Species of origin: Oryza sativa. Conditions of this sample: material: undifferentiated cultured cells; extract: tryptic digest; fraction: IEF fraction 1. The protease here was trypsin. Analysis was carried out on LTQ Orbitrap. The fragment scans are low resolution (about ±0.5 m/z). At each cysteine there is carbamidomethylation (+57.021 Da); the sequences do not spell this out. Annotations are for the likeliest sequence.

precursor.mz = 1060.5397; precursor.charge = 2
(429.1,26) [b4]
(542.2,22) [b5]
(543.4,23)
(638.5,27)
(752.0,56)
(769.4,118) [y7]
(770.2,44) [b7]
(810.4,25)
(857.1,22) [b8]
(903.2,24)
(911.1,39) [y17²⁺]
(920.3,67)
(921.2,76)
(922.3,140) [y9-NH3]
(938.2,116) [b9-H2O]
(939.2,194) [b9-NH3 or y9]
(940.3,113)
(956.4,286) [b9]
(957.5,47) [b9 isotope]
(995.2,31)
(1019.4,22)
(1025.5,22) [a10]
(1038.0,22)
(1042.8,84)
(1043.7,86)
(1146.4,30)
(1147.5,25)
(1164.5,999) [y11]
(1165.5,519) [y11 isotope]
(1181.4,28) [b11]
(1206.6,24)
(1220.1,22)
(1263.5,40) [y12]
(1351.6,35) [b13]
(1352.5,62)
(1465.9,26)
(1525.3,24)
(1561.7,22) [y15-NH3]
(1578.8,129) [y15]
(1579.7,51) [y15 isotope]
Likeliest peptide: EAVEINNSVPQGLSSSIFTK
Posterior probability: 0.90
Calculated monoisotopic mass: 2119.0797 Da
Precursor mass error: -7.0 ppm
Share of listed intensity explained: 77%
Bonds covered: 8 of 19